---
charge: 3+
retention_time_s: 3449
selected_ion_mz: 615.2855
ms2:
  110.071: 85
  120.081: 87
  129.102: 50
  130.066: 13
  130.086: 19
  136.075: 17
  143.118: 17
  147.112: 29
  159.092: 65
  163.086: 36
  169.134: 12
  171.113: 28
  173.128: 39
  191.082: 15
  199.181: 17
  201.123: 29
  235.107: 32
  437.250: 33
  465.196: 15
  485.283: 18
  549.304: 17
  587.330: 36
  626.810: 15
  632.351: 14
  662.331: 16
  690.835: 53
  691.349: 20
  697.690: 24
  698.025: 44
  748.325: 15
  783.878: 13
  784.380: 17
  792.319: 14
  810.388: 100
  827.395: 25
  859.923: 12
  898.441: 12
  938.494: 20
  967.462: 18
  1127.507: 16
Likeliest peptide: [+43.0058]-FSWGAEGQKPGFGYGGR [35%]
Precursor neutral mass: 1842.835 Da
Marked peaks:
mz,ion
810.388,y8
938.494,y9
626.810,y12(2+)
662.331,y13(2+)
690.835,y14(2+)
783.878,y15(2+)
827.395,y16(2+)
191.082,b1
163.086,a1
120.081,imm F
136.075,imm Y
159.092,imm W
784.380,y15(2+) 13C

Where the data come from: Species in the dataset: Homo sapiens and Mus musculus. Sample details: strain: C57BL/6; material: cerebellum; genotype: wild type; extract: whole tissue lysate (8 M urea); method: Orbitrap Exploris 480. The digesting enzyme was trypsin. Fragmentation mode: HCD.